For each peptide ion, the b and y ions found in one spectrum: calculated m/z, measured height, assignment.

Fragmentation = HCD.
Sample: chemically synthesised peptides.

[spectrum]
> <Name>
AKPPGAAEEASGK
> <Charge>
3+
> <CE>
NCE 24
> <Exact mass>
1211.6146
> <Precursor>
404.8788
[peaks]
147.113 [373] <y1>
200.139 [2189] <b2>
204.134 [1339] <y2>
261.655 [539] <b6 2+>
291.166 [2744] <y3>
297.174 [618] <b7 2+>
297.192 [213] <b3>
310.648 [175] <y6 2+>
346.167 [1000] <y7 2+>
361.695 [404] <b8 2+>
362.203 [3503] <y4>
381.685 [191] <y8 2+>
426.217 [177] <b9 2+>
451.266 [1622] <b5>
458.722 [1993] <y10 2+>
491.246 [5674] <y5>
507.249 [10000] <y11 2+>
522.303 [3860] <b6>
571.296 [807] <y12 2+>
593.341 [1678] <b7>
620.289 [6152] <y6>
691.326 [1890] <y7>
722.383 [781] <b8>
762.363 [183] <y8>
819.384 [599] <y9>
851.426 [157] <b9>
916.437 [616] <y10>

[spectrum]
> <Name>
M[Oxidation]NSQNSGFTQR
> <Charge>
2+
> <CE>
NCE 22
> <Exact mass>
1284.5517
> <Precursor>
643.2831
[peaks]
175.119 [2839] <y1>
262.086 [10000] <b2>
303.178 [2573] <y2>
349.118 [3589] <b3>
404.225 [8032] <y3>
469.228 [430] <y8 2+>
477.176 [3237] <b4>
512.744 [876] <y9 2+>
551.294 [1965] <y4>
569.765 [538] <y10 2+>
591.219 [3306] <b5>
608.315 [6372] <y5>
678.251 [2256] <b6>
695.347 [7349] <y6>
735.273 [501] <b7>
809.390 [8110] <y7>
882.341 [1875] <b8>
937.449 [5425] <y8>
983.389 [466] <b9>
1024.481 [7783] <y9>
1111.447 [868] <b10>
1138.524 [976] <y10>

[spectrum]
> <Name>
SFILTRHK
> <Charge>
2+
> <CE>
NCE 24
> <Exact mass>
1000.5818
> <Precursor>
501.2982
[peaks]
147.113 [3521] <y1>
235.108 [8164] <b2>
284.172 [939] <y2>
327.706 [517] <y5 2+>
348.192 [4397] <b3>
384.248 [7378] <y6 2+>
428.245 [615] <b7 2+>
440.273 [1247] <y3>
457.782 [1416] <y7 2+>
461.276 [656] <b4>
541.320 [5396] <y4>
562.324 [167] <b5>
654.405 [10000] <y5>
718.425 [1754] <b6>
767.489 [6646] <y6>
855.484 [2308] <b7>

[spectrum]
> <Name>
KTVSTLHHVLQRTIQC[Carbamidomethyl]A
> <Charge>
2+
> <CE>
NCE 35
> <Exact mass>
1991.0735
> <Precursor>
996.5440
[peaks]
250.086 [762] <y2>
630.382 [1783] <b6>
748.377 [1849] <y6>
767.441 [2651] <b7>
807.976 [1406] <b14 2+>
832.438 [2137] <y14 2+>
872.005 [2102] <b15 2+>
876.436 [2007] <y7>
904.500 [1599] <b8>
932.497 [994] <y16 2+>
989.520 [5508] <y8>
1003.568 [1371] <b9>
1088.588 [7417] <y9>
1225.647 [10000] <y10>
1362.706 [4763] <y11>
1475.790 [1007] <y12>

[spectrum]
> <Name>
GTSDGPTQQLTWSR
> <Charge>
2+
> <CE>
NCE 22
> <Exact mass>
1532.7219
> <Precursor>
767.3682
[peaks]
159.076 [1220] <b2>
175.119 [1807] <y1>
246.108 [181] <b3>
262.151 [6987] <y2>
361.135 [2454] <b4>
418.157 [1943] <b5>
448.230 [6880] <y3>
515.210 [176] <b6>
549.278 [9126] <y4>
558.793 [4468] <y9 2+>
587.304 [7134] <y10 2+>
616.257 [1100] <b7>
644.818 [3716] <y11 2+>
662.362 [4805] <y5>
688.334 [10000] <y12 2+>
738.857 [527] <y13 2+>
744.316 [2142] <b8>
790.421 [6636] <y6>
872.374 [1263] <b9>
918.479 [2642] <y7>
985.458 [2559] <b10>
1019.527 [763] <y8>
1086.506 [1663] <b11>
1116.580 [4775] <y9>
1173.601 [3660] <y10>
1272.585 [1625] <b12>
1288.628 [939] <y11>
1359.618 [471] <b13>
1375.660 [570] <y12>

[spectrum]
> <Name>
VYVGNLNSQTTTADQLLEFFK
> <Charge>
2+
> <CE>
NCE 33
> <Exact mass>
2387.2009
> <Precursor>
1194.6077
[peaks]
147.113 [2476] <y1>
263.139 [4292] <b2>
294.181 [6367] <y2>
441.250 [9014] <y3>
570.292 [10000] <y4>
683.376 [6929] <y5>
771.396 [1285] <y13 2+>
796.460 [2888] <y6>
924.519 [6040] <y7>
1039.546 [4988] <y8>
1110.583 [4324] <y9>
1211.631 [6157] <y10>
1312.678 [7236] <y11>